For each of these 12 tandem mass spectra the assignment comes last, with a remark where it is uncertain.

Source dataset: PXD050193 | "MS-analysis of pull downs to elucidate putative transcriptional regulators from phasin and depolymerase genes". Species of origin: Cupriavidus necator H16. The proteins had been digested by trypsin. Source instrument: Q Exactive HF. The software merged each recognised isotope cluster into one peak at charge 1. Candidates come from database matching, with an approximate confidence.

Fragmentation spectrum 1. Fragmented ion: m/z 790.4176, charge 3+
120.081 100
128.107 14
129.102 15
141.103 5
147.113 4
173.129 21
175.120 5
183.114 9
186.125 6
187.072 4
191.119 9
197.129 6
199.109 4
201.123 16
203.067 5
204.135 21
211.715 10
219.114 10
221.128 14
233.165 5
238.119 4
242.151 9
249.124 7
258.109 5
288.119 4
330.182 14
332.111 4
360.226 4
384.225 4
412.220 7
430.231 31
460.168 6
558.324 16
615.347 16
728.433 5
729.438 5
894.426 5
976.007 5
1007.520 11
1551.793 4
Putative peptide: VTFAADTLFDFDKAVLK[Carbamidomethyl]PEGK
Confidence: 35%
Next best: none
Marked peaks:
- F immonium, 120.08
- y1-H2O+, 129.10
- y1+, 147.11
- a2+, 173.13
- b2-H2O+, 183.11
- y2-H2O+, 186.13
- int. AD, 187.07
- int. FA-CO, 191.12
- b2+, 201.12
- y2+, 204.14
- int. FA, 219.11
- int. TF-CO, 221.13
- int. TF, 249.12
- int. AAD, 258.11
- int. ADT, 288.12
- b3-H2O+, 330.18
- y4-H2O+, 412.22
- y4+, 430.23
- y5+, 615.35
- y6+, 728.43
- y17++, 976.01

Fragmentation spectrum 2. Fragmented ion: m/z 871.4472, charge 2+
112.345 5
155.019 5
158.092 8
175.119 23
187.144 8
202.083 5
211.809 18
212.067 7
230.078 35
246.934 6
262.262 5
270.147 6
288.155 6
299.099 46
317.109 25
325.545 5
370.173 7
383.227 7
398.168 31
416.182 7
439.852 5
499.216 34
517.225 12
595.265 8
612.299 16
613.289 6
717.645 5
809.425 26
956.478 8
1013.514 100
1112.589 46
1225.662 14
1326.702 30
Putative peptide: [Carbamidomethyl]-GDSVTLVGFGSFSAGKR
Confidence: 65%
Next best: GD[Carbamidomethyl]SVTLVGFGSFSAGKR (confidence 10%)
Marked peaks (best match):
- y1-NH3+, 158.09
- y1+, 175.12
- a2+, 202.08
- b2-H2O+, 212.07
- b2+, 230.08
- int. SVT-H2O, 270.15
- int. SVT, 288.16
- b3-H2O+, 299.10
- b3+, 317.11
- b4-H2O+, 398.17
- b4+, 416.18
- b5-H2O+, 499.22
- b5+, 517.23
- b6-H2O+, 612.30
- y8+, 809.43
- y9+, 956.48
- y10+, 1013.51
- y11+, 1112.59
- y12+, 1225.66
- y13+, 1326.70

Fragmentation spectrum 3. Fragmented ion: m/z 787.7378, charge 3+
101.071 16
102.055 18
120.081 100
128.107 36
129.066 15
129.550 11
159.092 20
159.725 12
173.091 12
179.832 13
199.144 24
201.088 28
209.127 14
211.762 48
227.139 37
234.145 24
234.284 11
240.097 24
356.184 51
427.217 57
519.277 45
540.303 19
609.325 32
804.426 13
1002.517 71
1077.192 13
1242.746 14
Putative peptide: [Acetyl]-IAEALSLAEQSGFPTWVAVDSK
Confidence: 40%
Next best: none
Marked peaks:
- Q immonium, 101.07
- E immonium, 102.06
- F immonium, 120.08
- a1+, 128.11
- W immonium, 159.09
- int. AE-CO, 173.09
- a2+, 199.14
- int. AE, 201.09
- b2-H2O+, 209.13
- b2+, 227.14
- y2+, 234.15
- b3+, 356.18
- b4+, 427.22
- y5+, 519.28
- b5+, 540.30
- b6-H2O+, 609.33
- y7+, 804.43
- y9+, 1002.52

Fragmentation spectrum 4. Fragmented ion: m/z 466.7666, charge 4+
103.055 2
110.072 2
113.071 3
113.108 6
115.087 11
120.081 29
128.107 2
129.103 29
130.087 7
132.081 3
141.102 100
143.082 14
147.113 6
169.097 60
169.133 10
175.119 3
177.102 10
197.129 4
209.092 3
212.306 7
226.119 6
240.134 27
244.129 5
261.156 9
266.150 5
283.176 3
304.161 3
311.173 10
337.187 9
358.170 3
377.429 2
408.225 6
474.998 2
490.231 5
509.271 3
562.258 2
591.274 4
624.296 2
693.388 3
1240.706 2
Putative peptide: [Delta:H(2)C(2)]-AAPAAAPVARPLKDTFNK
Confidence: 85%
Next best: none
From protein: DNA-binding protein (H16_B1248, Q0K1T6)
Stretches of unproven order: A1-A2, A6-K13, T15-F16
Marked peaks:
- int. AA-CO, 115.09
- F immonium, 120.08
- y1-H2O+, 129.10
- y1-NH3+, 130.09
- a2+, 141.10
- int. AA, 143.08
- y1+, 147.11
- b2+, 169.10
- int. PV-CO, 169.13
- int. PV, 197.13
- int. APA, 240.13
- y2-NH3+, 244.13
- y2+, 261.16
- b3+, 266.15
- int. APAA, 311.17
- b4+, 337.19
- b5+, 408.23
- y4+, 509.27
- y5+, 624.30

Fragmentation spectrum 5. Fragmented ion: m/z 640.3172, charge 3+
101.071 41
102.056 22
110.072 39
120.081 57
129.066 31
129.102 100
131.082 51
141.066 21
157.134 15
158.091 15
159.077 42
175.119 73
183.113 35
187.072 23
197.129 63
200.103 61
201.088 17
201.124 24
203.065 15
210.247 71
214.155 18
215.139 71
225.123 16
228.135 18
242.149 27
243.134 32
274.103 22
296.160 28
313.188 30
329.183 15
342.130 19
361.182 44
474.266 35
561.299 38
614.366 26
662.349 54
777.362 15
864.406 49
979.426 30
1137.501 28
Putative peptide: EIAQVGAISAN[Deamidated]SDTSIGER
Confidence: 98%
Next best: none
Chemical formula: C78H131N23O33
From protein: Chaperonin GroEL (groEL, Q0KDR7)
Stretches of unproven order: E1-I2, A3-I8, S9-A10, G17-E18
Marked peaks:
- Q immonium, 101.07
- a1+, 102.06
- y1-NH3+, 158.09
- y1+, 175.12
- a2+, 215.14
- b2-H2O+, 225.12
- int. VGA, 228.14
- int. GAI, 242.15
- b2+, 243.13
- int. SAN[Deamidated], 274.10
- b3-H2O+, 296.16
- int. IAQ, 313.19
- int. GAIS, 329.18
- y3+, 361.18
- y4+, 474.27
- y5+, 561.30
- y6+, 662.35
- y7+, 777.36
- y8+, 864.41
- y9+, 979.43
- y11+, 1137.50

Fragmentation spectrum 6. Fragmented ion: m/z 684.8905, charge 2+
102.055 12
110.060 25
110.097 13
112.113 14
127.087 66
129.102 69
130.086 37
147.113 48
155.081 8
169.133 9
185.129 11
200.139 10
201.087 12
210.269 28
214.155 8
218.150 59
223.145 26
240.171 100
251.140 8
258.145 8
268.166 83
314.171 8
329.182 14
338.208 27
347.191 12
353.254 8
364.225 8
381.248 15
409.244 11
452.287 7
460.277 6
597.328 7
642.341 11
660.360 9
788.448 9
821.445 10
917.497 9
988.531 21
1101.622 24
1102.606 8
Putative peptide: [Delta:H(2)C(2)]-QLLAEKEALEAK
Confidence: 85%
Next best: none
From protein: H-NS histone family protein (H16_B2256, Q0JYY6)
Stretches of unproven order: E7-A8
Marked peaks:
- E immonium, 102.06
- a1+, 127.09
- y1-H2O+, 129.10
- y1-NH3+, 130.09
- y1+, 147.11
- b1+, 155.08
- int. LA, 185.13
- y2-H2O+, 200.14
- int. AE, 201.09
- y2+, 218.15
- a2+, 240.17
- b2-NH3+, 251.14
- int. EK, 258.15
- b2+, 268.17
- int. LAE, 314.17
- y3-H2O+, 329.18
- y3+, 347.19
- a3+, 353.25
- b3-NH3+, 364.23
- b3+, 381.25
- b4+, 452.29
- y4+, 460.28
- y6-H2O+, 642.34
- y6+, 660.36
- y7+, 788.45
- b7-NH3+, 821.45
- y8+, 917.50
- y9+, 988.53
- y10+, 1101.62

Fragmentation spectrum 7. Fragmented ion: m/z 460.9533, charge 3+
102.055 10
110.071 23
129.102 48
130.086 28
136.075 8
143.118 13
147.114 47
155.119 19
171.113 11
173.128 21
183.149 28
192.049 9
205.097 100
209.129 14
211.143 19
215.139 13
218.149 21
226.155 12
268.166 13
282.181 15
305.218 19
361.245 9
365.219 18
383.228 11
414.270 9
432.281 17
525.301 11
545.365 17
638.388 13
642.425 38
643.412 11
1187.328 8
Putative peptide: [Delta:H(2)C(2)]-AKELGLTPLATIK
Confidence: 80%
Next best: none
Marked peaks:
- E immonium, 102.06
- y1-H2O+, 129.10
- y1-NH3+, 130.09
- y1+, 147.11
- b2-NH3+, 209.13
- b2+, 226.16
- int. PLA, 282.18
- y3+, 361.25
- int. TPLA, 383.23
- y4-H2O+, 414.27
- y4+, 432.28
- b5+, 525.30
- y5+, 545.37
- b6+, 638.39
- y6+, 642.43

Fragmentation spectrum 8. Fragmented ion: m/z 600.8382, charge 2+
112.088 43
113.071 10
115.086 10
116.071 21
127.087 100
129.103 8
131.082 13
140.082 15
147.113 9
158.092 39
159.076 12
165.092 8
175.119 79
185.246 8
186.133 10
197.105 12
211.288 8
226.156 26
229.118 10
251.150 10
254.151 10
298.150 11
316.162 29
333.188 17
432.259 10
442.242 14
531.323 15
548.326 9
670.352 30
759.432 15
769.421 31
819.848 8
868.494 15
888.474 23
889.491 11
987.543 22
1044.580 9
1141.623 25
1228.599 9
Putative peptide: [Carbamidomethyl]-RVEVEVVGTR
Confidence: 75%
Next best: none
Marked peaks:
- R-NH3 immonium, 112.09
- int. GT-CO, 131.08
- y1-NH3+, 158.09
- int. GT, 159.08
- y1+, 175.12
- a1+, 186.13
- int. VE, 229.12
- y3-NH3+, 316.16
- y3+, 333.19
- y4+, 432.26
- b3+, 442.24
- y5+, 531.32
- b5+, 670.35
- y7+, 759.43
- b6+, 769.42
- b7+, 868.49
- y8+, 888.47
- y9+, 987.54

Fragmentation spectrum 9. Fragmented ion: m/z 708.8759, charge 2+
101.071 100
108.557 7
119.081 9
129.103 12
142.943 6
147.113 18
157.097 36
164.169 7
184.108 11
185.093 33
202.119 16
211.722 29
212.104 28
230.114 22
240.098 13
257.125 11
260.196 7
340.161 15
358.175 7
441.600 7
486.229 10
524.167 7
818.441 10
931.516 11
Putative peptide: [Carbamidomethyl]-ATQQLQNTSQLK
Confidence: 70%
Next best: none
Marked peaks:
- a1+, 101.07
- y1-H2O+, 129.10
- y1+, 147.11
- a2+, 202.12
- b2-H2O+, 212.10
- b2+, 230.11
- int. QQ, 257.13
- y2+, 260.20
- b3-H2O+, 340.16
- b3+, 358.18
- b4+, 486.23
- y7+, 818.44
- y8+, 931.52

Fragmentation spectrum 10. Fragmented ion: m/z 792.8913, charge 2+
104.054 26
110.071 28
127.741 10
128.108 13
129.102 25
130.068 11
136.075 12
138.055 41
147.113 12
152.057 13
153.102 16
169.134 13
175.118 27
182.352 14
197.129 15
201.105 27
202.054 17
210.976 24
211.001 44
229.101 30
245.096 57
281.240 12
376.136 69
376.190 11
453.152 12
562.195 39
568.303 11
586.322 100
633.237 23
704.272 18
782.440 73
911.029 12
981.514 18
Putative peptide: [Delta:H(2)C(2)]-AM[Oxidation]MADAAVPVPVEGGK
Confidence: 65%
Next best: [Delta:H(2)C(2)]-AMM[Oxidation]ADAAVPVPVEGGK (confidence 25%)
From protein: DUF541 domain-containing protein (H16_A2977, Q0K7G8)
Marked peaks (best match):
- M immonium, 104.05
- y1-H2O+, 129.10
- y1+, 147.11
- int. VP-CO, 169.13
- int. VP, 197.13
- b2+, 245.10
- b3+, 376.14
- b5+, 562.20
- y6-H2O+, 568.30
- y6+, 586.32
- b6+, 633.24
- b7+, 704.27
- y8+, 782.44

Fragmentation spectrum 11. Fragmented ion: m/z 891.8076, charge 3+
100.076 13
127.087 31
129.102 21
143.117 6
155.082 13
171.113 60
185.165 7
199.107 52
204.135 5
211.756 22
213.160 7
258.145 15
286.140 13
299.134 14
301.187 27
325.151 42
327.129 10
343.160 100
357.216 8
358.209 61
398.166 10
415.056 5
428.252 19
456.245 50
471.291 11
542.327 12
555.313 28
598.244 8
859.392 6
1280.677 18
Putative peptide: [Delta:H(2)C(2)]-TASGIVIPDNAAEKPDQGEVLAIGPGK
Confidence: 40%
Next best: none
Marked peaks:
- a1+, 100.08
- int. GP-CO, 127.09
- y1-H2O+, 129.10
- int. GP, 155.08
- a2+, 171.11
- int. IV-CO, 185.17
- b2+, 199.11
- y2+, 204.14
- int. IV, 213.16
- a3+, 258.15
- b3+, 286.14
- y3+, 301.19
- b4-H2O+, 325.15
- int. PDN, 327.13
- b4+, 343.16
- int. SGIV, 357.22
- y4+, 358.21
- int. PDNA, 398.17
- a5+, 428.25
- b5+, 456.25
- y5+, 471.29
- y6+, 542.33
- b6+, 555.31
- int. PDNAAE, 598.24
- y13+, 1280.68

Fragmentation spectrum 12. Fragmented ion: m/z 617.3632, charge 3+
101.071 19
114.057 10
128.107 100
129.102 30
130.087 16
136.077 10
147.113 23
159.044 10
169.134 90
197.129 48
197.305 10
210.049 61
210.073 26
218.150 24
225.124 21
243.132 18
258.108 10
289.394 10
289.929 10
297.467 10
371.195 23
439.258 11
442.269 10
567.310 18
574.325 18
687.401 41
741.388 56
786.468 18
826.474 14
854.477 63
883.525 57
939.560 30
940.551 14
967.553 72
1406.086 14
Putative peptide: [Acetyl]-ISNIRDLLPVLEQVAK
Confidence: 85%
Next best: none
Chemical formula: C83H144N22O25
From protein: Chaperonin GroEL (groEL, Q0KDR7)
Stretches of unproven order: I1-S2, N3-D6, E12-V14
Marked peaks:
- Q immonium, 101.07
- a1+, 128.11
- y1-H2O+, 129.10
- y1-NH3+, 130.09
- y1+, 147.11
- int. PV-CO, 169.13
- int. PV, 197.13
- y2+, 218.15
- b2-H2O+, 225.12
- b2+, 243.13
- int. EQ, 258.11
- b6++, 371.20
- int. DLLP, 439.26
- y8++, 442.27
- int. PVLEQ, 567.31
- y5+, 574.33
- y6+, 687.40
- b6+, 741.39
- y7+, 786.47
- a7+, 826.47
- b7+, 854.48
- y8+, 883.53
- a8+, 939.56
- b8+, 967.55